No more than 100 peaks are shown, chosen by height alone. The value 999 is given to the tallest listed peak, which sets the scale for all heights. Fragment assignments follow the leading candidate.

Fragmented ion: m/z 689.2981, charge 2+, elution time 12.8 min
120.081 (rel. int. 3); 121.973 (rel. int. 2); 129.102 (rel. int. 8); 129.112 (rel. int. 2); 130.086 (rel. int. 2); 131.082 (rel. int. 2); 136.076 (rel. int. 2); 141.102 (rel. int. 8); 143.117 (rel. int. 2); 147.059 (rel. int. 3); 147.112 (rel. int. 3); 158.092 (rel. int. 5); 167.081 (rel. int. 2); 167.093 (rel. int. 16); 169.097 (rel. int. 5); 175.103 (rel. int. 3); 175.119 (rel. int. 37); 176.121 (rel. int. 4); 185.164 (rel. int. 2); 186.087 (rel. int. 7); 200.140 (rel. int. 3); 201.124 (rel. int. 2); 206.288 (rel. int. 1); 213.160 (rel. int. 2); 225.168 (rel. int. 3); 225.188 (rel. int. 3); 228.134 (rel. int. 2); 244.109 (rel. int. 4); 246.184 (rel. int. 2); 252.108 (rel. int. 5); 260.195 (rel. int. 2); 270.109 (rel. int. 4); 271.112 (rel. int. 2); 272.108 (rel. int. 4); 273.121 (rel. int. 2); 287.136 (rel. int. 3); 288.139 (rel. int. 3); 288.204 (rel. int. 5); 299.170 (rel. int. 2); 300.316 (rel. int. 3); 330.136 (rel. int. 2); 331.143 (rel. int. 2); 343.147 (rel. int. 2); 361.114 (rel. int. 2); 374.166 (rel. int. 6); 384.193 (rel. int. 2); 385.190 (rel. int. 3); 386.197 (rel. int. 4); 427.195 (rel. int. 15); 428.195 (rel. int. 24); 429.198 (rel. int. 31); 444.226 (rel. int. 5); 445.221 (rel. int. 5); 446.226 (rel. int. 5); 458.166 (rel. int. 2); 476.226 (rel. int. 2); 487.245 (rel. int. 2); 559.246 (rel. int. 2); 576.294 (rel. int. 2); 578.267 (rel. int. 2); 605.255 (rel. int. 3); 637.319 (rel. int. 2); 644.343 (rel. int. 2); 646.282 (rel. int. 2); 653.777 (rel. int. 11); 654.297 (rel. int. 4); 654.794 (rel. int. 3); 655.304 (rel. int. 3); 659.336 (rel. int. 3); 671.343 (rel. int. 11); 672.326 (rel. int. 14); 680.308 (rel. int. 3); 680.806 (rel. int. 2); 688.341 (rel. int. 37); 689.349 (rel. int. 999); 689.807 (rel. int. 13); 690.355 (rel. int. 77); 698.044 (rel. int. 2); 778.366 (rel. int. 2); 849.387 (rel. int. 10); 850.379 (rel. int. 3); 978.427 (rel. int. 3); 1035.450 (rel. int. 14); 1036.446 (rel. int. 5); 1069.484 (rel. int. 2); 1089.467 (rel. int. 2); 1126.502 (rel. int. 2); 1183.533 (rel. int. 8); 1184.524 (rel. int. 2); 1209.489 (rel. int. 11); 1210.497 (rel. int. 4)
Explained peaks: 129.112 imm(R); 141.102 a2; 158.092 y1-NH3; 169.097 b2; 175.119 y1; 176.121 y1 13C; 273.121 y2-NH3; 343.147 b3; 374.166 int(GTNT); 476.226 y3; 605.255 y10²⁺; 653.777 y11²⁺; 849.387 y7; 978.427 y8; 1035.450 y9; 1036.446 y9 13C; 1209.489 y10; 1210.497 y10 13C
Match: APC(+71.04)GEGTNTWDR [0.90]
PTMs: propionamide on C3
Matched intensity: 9%

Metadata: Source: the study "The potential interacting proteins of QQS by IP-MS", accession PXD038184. Sample source (organism): Arabidopsis thaliana. Protease used: trypsin. Tandem mass spectra were obtained on LTQ by means of HCD fragmentation.